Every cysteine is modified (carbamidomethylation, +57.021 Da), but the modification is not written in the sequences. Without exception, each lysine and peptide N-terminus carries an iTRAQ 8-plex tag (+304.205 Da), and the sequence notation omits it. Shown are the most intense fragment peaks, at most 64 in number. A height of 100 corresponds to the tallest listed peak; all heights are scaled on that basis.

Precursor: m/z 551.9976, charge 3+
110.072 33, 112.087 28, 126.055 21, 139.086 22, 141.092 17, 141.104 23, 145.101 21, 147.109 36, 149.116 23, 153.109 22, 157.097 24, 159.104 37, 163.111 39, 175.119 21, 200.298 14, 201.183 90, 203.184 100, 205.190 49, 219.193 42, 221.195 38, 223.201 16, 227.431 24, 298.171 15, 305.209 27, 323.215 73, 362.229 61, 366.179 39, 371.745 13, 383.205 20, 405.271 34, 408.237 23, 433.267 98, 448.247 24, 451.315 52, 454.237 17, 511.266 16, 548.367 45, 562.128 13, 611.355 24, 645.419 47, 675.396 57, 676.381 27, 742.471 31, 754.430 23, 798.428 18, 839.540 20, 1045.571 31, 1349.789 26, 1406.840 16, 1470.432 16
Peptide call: GAPERPPPPK [99%]
PTMs: only the fixed ones; Formula: C61[13C]14H124N20[15N]2O19; Calculated mass: 1652.9823 Da; Precursor mass error: -6.9 ppm; Bond coverage: 7 of 9; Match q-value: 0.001; Neutral mass: 1652.971 Da; Residues the ladder does not order: P3-R5
Matched peaks: 433.267 -> b2, 323.215 -> y3++, 362.229 -> b1, 451.315 -> y1, 645.419 -> y3, 548.367 -> y2, 405.271 -> a2, 742.471 -> y4, 112.087 -> imm R-NH3, 305.209 -> whole tag, 611.355 -> y8++, 448.247 -> b6-NH3++, 408.237 -> b5++, 839.540 -> y5, 798.428 -> b5-NH3, 454.237 -> int. APER, 371.745 -> y4++

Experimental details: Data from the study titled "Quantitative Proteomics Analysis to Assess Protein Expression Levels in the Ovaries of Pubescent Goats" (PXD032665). The biological source of the sample is Capra hircus. Sample details: strain: Anhui white goat; material: ovary; itraq mix: prepubertal and pubertal ovaries. The digesting enzyme was trypsin. MS used: Q Exactive HF.